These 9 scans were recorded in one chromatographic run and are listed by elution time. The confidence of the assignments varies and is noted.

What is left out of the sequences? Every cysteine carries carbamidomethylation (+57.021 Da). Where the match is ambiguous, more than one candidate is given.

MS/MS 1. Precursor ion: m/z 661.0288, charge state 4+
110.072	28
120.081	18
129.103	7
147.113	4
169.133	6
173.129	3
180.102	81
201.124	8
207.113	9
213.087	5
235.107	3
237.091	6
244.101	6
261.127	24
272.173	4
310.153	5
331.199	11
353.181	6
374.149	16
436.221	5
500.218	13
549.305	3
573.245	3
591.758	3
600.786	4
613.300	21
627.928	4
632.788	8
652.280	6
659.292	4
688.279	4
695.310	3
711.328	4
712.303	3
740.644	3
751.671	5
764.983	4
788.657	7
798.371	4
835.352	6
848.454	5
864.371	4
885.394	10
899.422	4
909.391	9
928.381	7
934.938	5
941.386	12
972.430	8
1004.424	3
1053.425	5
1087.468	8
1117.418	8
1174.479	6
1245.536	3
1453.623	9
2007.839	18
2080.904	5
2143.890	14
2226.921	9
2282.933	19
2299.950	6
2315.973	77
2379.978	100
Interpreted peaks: 110.072: imm(H), 237.091: y2, 310.153: y3-CH4SO, 353.181: int. PPSA, 374.149: y3, 573.245: y5, 627.928: y17³⁺, 688.279: y6, 798.371: b15²⁺, 835.352: y15²⁺, 909.391: y17-CH4SO²⁺, 941.386: y17²⁺, 972.430: b9, 1053.425: y10-CH4SO, 1117.418: y10, 1245.536: y11, 1453.623: y13, 2282.933: y21-NH3, 2299.950: y21, 2379.978: y22-NH3
Call: IMPPSAM[+31.9898]PDTDAHKANEDDAQHM[+15.9949]A [less likely]; or IM[+31.9898]PPSAMPDTDAHKANEDDAQHM[+15.9949]A [less likely]
Same sequence; the site is what is uncertain.

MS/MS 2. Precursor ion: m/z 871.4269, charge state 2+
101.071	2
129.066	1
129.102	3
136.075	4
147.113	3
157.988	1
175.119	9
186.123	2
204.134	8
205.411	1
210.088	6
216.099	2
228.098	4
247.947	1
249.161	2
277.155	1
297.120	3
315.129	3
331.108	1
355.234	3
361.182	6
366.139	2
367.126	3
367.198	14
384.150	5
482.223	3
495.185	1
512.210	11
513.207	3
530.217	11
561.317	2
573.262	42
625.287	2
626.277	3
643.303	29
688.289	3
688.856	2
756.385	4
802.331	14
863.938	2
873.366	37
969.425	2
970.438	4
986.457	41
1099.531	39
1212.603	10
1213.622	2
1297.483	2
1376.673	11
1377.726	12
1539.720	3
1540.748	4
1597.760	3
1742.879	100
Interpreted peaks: 101.071: imm(Q), 175.119: y1, 210.088: b2-H2O, 216.099: int. SQ, 228.098: b2, 297.120: b3-H2O, 315.129: b3, 355.234: int. QII, 361.182: y3, 384.150: b4-H2O, 512.210: b5-H2O, 530.217: b5, 573.262: y5, 625.287: b6-H2O, 626.277: b6-NH3, 643.303: b6, 688.289: y6, 756.385: b7, 802.331: y7, 873.366: y8, 969.425: y9-NH3, 986.457: y9, 1099.531: y10
Call: [+42.0106]-ANSSQIILANDPDADR [highly likely]
Modifications: acetylation on the N-terminus | Cleavages seen: 11 of 15 | Species: Drosophila melanogaster

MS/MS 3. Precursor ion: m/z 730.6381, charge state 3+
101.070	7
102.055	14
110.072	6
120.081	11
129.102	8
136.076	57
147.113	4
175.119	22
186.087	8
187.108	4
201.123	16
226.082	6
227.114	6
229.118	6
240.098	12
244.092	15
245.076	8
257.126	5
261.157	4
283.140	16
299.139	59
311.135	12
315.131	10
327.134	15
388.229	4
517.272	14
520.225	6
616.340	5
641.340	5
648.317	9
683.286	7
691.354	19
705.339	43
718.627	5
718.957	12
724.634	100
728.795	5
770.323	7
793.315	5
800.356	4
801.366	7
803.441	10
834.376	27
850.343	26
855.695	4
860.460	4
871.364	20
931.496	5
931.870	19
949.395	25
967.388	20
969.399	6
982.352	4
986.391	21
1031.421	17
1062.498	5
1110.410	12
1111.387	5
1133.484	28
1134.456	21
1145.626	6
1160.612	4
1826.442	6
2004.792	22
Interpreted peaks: 101.070: a1, 102.055: imm(E), 136.076: imm(Y), 175.119: y1, 186.087: b2, 201.123: int. LD-CO, 226.082: int. NE-H2O, 229.118: int. LD, 240.098: b3-NH3, 244.092: int. NE, 245.076: int. DE, 257.126: b3, 311.135: b4-NH3, 388.229: y3, 517.272: y4, 648.317: y5, 705.339: y6, 724.634: prec-H2O³⁺, 728.795: y12²⁺, 793.315: y13²⁺, 834.376: y7, 850.343: y14²⁺, 931.870: y15²⁺, 949.395: y8, 967.388: y16²⁺, 982.352: b9-NH3, 1031.421: y18²⁺, 1062.498: y9, 1110.410: b10-H2O, 1111.387: b10-NH3, 2004.792: y17
Call: QGAAYNENEELDEGMENVR plus a sodium ion in place of a proton (+21.982 Da), site not determined [highly likely]
Species: Drosophila melanogaster

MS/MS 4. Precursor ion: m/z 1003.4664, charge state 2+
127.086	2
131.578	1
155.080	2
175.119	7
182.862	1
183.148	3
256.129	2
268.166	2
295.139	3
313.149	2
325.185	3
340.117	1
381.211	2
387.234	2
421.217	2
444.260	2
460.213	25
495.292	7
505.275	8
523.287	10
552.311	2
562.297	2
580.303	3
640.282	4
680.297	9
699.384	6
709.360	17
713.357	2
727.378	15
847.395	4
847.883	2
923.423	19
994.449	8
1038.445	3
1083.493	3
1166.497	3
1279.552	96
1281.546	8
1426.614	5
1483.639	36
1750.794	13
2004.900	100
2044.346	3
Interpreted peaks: 127.086: a2, 155.080: b2, 175.119: y1, 256.129: b3, 268.166: int. GPI, 295.139: b4-H2O, 313.149: b4, 325.185: int. GPIG, 460.213: y4, 495.292: a6, 505.275: b6-H2O, 523.287: b6, 552.311: a7, 562.297: b7-H2O, 580.303: b7, 640.282: y13²⁺, 680.297: y6, 699.384: a8, 709.360: b8-H2O, 727.378: b8, 847.395: y17²⁺, 923.423: y9, 994.449: prec-H2O²⁺, 1038.445: y10, 1083.493: b12, 1166.497: y12, 1279.552: y13, 1426.614: y14, 1483.639: y15, 1750.794: y18
Call: GPTGPIGFP[+15.9949]GADGSVGYP[+15.9949]GDR [more likely than not]

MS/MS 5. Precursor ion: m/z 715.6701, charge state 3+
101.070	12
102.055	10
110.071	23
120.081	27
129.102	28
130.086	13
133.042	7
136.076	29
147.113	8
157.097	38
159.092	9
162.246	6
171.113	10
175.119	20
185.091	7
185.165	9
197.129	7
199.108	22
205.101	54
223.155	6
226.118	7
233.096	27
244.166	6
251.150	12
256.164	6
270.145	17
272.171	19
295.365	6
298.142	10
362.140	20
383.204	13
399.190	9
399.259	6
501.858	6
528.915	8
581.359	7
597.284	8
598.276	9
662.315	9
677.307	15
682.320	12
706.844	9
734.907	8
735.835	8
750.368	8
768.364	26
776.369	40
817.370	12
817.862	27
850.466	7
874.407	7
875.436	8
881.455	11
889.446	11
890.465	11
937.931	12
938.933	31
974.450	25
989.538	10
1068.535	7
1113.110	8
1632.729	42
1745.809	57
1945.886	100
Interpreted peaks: 101.070: imm(Q), 102.055: imm(E), 120.081: imm(F), 136.076: imm(Y), 171.113: a2, 175.119: y1, 199.108: b2, 270.145: b3, 298.142: int. PAE, 383.204: y3-H2O, 399.190: b4, 597.284: y9²⁺, 937.931: y14²⁺, 1632.729: y12, 1745.809: y13, 1945.886: y15
Call: TPAEIYFEYESQERPER selected as M+1 [highly likely]
Modifications: none | Cleavages seen: 6 of 16

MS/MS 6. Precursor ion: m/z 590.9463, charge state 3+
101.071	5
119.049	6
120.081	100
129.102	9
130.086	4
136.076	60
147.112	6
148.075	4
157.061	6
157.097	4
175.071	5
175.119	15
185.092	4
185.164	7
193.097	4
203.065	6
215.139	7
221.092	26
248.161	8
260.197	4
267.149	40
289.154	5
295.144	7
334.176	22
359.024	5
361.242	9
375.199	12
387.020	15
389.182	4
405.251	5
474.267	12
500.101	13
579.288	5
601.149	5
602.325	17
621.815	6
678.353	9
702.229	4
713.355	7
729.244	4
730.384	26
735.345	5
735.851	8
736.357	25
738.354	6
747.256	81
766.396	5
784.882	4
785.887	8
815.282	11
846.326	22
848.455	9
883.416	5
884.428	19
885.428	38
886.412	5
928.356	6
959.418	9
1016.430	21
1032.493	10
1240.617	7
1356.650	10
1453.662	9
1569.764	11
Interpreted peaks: 101.071: imm(Q), 120.081: imm(F), 175.071: a2, 175.119: y1, 203.065: b2, 375.199: y3, 474.267: y4, 602.325: y5, 713.355: y6-NH3, 730.384: y6, 735.345: y12²⁺, 784.882: y13²⁺, 815.282: b7, 928.356: b8, 1240.617: y10
Call: SDVNDFDIIQQVAER + a sodium ion in place of a proton (+21.982 Da) (site open) [highly likely]
Species: Drosophila melanogaster

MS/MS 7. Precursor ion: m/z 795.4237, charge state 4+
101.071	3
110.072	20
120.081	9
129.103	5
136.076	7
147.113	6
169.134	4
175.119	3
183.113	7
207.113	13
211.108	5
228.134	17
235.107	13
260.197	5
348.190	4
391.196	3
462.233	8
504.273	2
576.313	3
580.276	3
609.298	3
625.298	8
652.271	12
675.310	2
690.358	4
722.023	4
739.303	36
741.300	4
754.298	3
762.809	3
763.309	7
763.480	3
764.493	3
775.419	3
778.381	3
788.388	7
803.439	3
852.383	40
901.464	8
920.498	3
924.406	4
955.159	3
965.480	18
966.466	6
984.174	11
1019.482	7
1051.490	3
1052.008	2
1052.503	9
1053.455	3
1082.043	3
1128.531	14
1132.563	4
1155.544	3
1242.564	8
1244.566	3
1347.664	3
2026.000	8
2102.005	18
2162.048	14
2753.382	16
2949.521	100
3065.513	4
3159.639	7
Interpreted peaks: 101.071: imm(Q), 110.072: imm(H), 129.103: y1-H2O, 147.113: y1, 211.108: b2-NH3, 228.134: b2, 260.197: y2, 504.273: y4, 690.358: b6, 775.419: y7, 778.381: y14²⁺, 803.439: b7, 984.174: y27³⁺, 1019.482: y9, 1082.043: y20²⁺, 1132.563: y10, 1347.664: y12, 2026.000: y19
Call: LNPVHEILVHGVSVQHASQLDESLADEIK selected as M+1 [highly likely]
Modifications: none | Cleavages seen: 13 of 28 | Species: Drosophila melanogaster

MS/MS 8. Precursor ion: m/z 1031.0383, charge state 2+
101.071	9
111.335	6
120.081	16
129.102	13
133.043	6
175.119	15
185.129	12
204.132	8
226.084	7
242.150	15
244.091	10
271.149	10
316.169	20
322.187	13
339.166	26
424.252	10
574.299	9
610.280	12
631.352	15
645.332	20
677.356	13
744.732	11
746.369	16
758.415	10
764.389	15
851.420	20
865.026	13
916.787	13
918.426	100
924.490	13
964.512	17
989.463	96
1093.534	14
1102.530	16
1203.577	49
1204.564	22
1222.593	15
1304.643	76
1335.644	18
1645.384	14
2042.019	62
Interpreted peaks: 101.071: a1, 175.119: y1, 242.150: b2, 339.166: b3-NH3, 677.356: y6, 764.389: y7, 851.420: y8, 964.512: y9, 1222.593: y11
Call: QLNLQQLEELSSSLSQSR selected as M+1 [highly likely]
Modifications: none | Cleavages seen: 7 of 17 | Species: Drosophila melanogaster

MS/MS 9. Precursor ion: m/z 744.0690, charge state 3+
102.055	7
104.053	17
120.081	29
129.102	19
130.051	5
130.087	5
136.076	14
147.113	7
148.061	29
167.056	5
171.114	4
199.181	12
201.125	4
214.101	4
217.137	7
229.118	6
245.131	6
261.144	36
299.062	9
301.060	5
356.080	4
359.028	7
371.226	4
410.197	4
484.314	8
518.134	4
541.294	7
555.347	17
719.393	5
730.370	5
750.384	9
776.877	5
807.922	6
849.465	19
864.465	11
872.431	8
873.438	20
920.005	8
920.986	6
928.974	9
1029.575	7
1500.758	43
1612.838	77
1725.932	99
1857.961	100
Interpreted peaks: 102.055: imm(E), 104.053: imm(M), 130.051: y1-H2O, 148.061: y1, 217.137: int. IM-CO, 229.118: int. DL, 245.131: int. IM, 261.144: y2, 371.226: b3, 484.314: b4, 555.347: b5, 750.384: b14²⁺, 928.974: b17²⁺, 1612.838: b15, 1725.932: b16
Call: KLEIAN[+0.9840]GTKLEGEDLIMIIE [more likely than not]

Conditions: Species: Drosophila melanogaster. Proteomic analysis of sperm isolated from seminal vesicles of Drosophila melanogaster males to expand the sperm proteome. Sperm came from 7-day-old virgin and mated males, about 300 males pooled per replicate, with two biological replicates per condition planned. Experimental condition: strain: w1118; material: sperm from seminal vesicles; time: 7 days old; medium: cornmeal medium. Digested with trypsin. Instrument = Q Exactive.